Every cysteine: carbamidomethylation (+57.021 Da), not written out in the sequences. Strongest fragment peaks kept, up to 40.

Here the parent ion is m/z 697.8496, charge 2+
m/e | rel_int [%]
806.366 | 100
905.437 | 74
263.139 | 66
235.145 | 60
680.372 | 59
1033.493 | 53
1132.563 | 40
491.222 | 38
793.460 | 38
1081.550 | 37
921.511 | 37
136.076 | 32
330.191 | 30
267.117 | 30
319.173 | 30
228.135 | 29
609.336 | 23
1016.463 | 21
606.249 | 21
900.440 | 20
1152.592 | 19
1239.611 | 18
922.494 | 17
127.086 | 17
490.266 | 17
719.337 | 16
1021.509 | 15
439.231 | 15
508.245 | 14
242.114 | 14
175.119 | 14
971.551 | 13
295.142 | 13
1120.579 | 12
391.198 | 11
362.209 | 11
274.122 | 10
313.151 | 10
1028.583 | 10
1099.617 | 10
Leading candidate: VYVQVSLDGDGSR, probability 0.99
Monoisotopic mass: 1393.6838 Da
Precursor mass error: +0.6 ppm
Share of listed intensity explained: 58%
Bonds covered: 9 of 12
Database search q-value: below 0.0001
Fragment annotation: 175.12 y1, 319.17 y3, 491.22 y5, 606.25 y6, 719.34 y7, 806.37 y8, 905.44 y9, 1033.49 y10, 1132.56 y11, 263.14 b2, 362.21 b3, 490.27 b4, 1016.46 y10-NH3, 508.25 y10-H2O(2+), 235.15 a2, 228.14 internal-VQ, 391.20 internal-YVQ, 136.08 immonium Y
Further peaks fit a co-eluting peptide: GPSACQIAGITYR [z=2] - 242.11 b3, 313.15 b4, 439.23 y3, 609.34 y5, 680.37 y6, 793.46 y7, 921.51 y8, 1081.55 y9, 1152.59 y10, 1239.61 y11

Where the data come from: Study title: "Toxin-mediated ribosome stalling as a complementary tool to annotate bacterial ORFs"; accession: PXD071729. Species: Mycobacterium tuberculosis H37Rv. Enzymatic digestion was performed using trypsin. The instrument was Orbitrap Eclipse.